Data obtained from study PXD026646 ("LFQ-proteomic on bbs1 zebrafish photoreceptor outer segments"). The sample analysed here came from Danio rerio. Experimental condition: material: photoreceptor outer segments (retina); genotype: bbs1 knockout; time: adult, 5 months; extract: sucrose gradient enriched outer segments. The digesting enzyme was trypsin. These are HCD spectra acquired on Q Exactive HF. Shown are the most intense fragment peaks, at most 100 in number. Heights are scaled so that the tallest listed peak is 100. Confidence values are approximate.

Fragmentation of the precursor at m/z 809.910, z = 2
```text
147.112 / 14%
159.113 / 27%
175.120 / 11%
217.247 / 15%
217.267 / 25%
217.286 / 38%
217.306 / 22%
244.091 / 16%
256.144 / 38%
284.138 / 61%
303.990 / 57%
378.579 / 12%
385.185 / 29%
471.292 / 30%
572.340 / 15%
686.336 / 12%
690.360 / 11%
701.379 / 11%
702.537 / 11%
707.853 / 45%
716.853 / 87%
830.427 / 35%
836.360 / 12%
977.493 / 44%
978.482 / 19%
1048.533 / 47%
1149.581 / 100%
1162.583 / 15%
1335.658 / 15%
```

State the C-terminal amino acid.
It is lysine (K).

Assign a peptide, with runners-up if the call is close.
SVPWTAFEETPNLK (confidence 99%)

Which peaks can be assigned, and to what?
1149.581 (y10), 716.853 (y12^2), 284.138 (PW internal), 1048.533 (y9), 707.853 (y12-H2O^2), 977.493 (y8), 256.144 (PW-CO internal), 830.427 (y7), 471.292 (y4), 385.185 (PWT internal), 159.113 (a2), 572.340 (y5), 1335.658 (y11), 147.112 (y1), 701.379 (y6)

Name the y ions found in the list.
y1, y4, y5, y6, y7, y8, y9, y10, y11 and y12.

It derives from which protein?
Leucine-rich repeat, immunoglobulin-like domain and transmembrane domain-containing protein 2 (lrit2, Q504C1), residues 116 to 129.

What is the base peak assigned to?
m/z 1149.581 is y10: the last 10 residues (TAFEETPNLK), charge 1+.